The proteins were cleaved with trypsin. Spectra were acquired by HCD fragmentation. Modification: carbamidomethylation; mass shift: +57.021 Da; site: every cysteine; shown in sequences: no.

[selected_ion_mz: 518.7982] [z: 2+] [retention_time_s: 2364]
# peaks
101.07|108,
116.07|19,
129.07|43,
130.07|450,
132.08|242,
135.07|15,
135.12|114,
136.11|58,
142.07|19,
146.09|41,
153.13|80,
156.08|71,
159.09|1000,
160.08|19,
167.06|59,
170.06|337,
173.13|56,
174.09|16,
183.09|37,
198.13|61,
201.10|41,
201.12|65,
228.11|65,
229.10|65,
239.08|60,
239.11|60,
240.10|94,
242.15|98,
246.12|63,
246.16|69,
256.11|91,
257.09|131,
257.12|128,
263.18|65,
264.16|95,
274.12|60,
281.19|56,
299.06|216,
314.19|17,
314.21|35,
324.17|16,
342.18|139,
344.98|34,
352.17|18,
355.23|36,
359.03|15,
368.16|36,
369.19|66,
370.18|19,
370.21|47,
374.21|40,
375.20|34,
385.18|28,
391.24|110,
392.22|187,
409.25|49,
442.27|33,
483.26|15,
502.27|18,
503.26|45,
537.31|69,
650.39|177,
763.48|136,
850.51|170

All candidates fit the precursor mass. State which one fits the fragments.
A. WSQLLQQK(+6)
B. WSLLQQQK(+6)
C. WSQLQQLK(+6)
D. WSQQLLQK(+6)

B; WSLLQQQK(+6).

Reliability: very high, 99%
Fragment matches:
mz,ion
101.07,imm Q
135.12,y1-H2O
136.11,y1-NH3
153.13,y1
159.09,imm W
246.12,a2
256.11,b2-H2O
263.18,y2-H2O
264.16,y2-NH3
274.12,b2
281.19,y2
314.21,int. SLL
355.23,int. LLQ
369.19,b3-H2O
370.21,int. LQQ
385.18,int. QQQ
391.24,y3-H2O
392.22,y3-NH3
409.25,y3
442.27,int. SLLQ
537.31,y4
650.39,y5
763.48,y6
850.51,y7